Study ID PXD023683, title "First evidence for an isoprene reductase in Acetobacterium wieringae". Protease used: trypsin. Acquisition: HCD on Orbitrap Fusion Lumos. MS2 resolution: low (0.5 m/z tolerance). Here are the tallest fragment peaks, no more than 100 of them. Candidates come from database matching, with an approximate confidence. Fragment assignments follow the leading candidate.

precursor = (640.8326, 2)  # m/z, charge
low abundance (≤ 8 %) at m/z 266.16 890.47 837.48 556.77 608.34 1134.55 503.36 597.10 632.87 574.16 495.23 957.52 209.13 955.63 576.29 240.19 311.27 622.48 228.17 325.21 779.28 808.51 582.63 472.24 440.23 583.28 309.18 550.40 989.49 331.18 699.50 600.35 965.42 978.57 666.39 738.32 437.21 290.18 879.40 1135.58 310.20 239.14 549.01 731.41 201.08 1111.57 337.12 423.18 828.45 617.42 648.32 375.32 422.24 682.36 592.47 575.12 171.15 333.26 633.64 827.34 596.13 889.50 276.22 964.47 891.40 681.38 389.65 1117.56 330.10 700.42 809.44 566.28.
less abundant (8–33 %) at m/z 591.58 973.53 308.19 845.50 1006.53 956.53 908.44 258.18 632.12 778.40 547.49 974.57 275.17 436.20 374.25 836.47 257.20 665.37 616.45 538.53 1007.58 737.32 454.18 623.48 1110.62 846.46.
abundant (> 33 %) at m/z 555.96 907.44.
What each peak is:
m/z 555.96: y9 2+
m/z 907.44: b8
m/z 591.58: y10 2+
m/z 973.53: y8
m/z 308.19: b3
m/z 845.50: y7
m/z 1006.53: b9
m/z 956.53: y8-NH3
m/z 908.44: b8 M+1
m/z 258.18: y2-NH3
m/z 632.12: prec-H2O 2+
m/z 778.40: b7
m/z 974.57: y8 M+1
m/z 275.17: y2
m/z 436.20: b4
m/z 374.25: y3
m/z 257.20: y2-H2O
m/z 665.37: b6
m/z 616.45: y5
m/z 1007.58: b9 M+1
m/z 1110.62: y9
m/z 846.46: y7 M+1
m/z 890.47: b8-NH3
m/z 1134.55: b10
m/z 503.36: y4
m/z 957.52: y8-NH3 M+1
m/z 779.28: b7 M+1
m/z 550.40: b5
m/z 989.49: b9-NH3
m/z 666.39: b6 M+1
m/z 437.21: b4 M+1
m/z 290.18: b3-H2O
m/z 1135.58: b10 M+1
m/z 731.41: y6
m/z 1111.57: y9 M+1
m/z 828.45: y7-NH3
m/z 617.42: y5 M+1
m/z 648.32: b6-NH3
m/z 375.32: y3 M+1
m/z 171.15: b2
m/z 889.50: b8-H2O
m/z 891.40: b8-NH3 M+1
m/z 1117.56: b10-NH3
Top candidate: VAHQNDLEVQK
Estimated confidence: almost certain
Modifications: none; Intensity explained: 67%; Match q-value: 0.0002; Observed mass: 1279.651 Da